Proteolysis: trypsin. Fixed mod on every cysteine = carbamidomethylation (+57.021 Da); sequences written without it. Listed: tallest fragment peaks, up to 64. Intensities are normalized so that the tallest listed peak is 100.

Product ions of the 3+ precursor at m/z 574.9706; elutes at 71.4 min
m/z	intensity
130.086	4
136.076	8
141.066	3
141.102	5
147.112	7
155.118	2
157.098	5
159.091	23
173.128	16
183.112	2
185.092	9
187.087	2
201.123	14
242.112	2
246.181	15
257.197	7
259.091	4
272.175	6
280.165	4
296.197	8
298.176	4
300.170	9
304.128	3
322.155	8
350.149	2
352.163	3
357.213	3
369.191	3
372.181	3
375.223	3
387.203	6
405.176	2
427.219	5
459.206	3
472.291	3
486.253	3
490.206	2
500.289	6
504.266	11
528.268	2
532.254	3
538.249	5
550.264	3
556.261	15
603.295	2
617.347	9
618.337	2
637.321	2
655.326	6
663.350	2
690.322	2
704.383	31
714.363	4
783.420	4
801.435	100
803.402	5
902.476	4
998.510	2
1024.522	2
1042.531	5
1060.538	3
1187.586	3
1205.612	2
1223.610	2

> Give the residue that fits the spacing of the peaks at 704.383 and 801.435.
The two peaks differ by 97.052; this matches proline (P), residue mass 97.053.

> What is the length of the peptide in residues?
It contains 15 residues.

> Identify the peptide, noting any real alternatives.
LSLWYGTTPSIEEVK (almost certain, 99%)

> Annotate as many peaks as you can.
* 801.435 = y7
* 704.383 = y6
* 159.091 = W immonium
* 173.128 = a2
* 556.261 = int(PSIEE)
* 246.181 = y2
* 201.123 = b2
* 504.266 = y4
* 185.092 = int(PS)
* 617.347 = y5
* 300.170 = y5-H2O++
* 296.197 = b3-H2O
* 136.076 = Y immonium
* 322.155 = int(WY-CO)
* 147.112 = y1
* 500.289 = b4
* 655.326 = int(PSIEEV)
* 387.203 = int(SLW)
* 157.098 = int(PS-CO)
* 427.219 = int(PSIE)
* 1042.531 = y10-H2O
* 803.402 = b7-H2O
* 280.165 = int(PSI-H2O)
* 130.086 = y1-NH3
* 902.476 = y8
* 783.420 = y7-H2O
* 259.091 = int(EE)
* 298.176 = int(PSI)
* 375.223 = y3
* 369.191 = int(SLW-H2O)
* 357.213 = y3-H2O
* 1060.538 = y10
* 550.264 = int(SLWY)
* 472.291 = a4
* 459.206 = int(SIEE)
* 486.253 = y4-H2O
* 1205.612 = y11-H2O
* 663.350 = b5
* 1223.610 = y11
* 350.149 = int(WY)
* 183.112 = b2-H2O

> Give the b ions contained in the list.
b2, b4 and b5.

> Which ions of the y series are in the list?
y1, y2, y3, y4, y5, y6, y7, y8, y10 and y11.

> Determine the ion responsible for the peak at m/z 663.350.
m/z 663.350 is labelled b5, which refers to the first 5 residues (LSLWY), charge 1+.

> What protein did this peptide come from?
Xaa-Pro aminopeptidase (SMACR_02260, A0A8S8ZKV1), residues 153 to 167.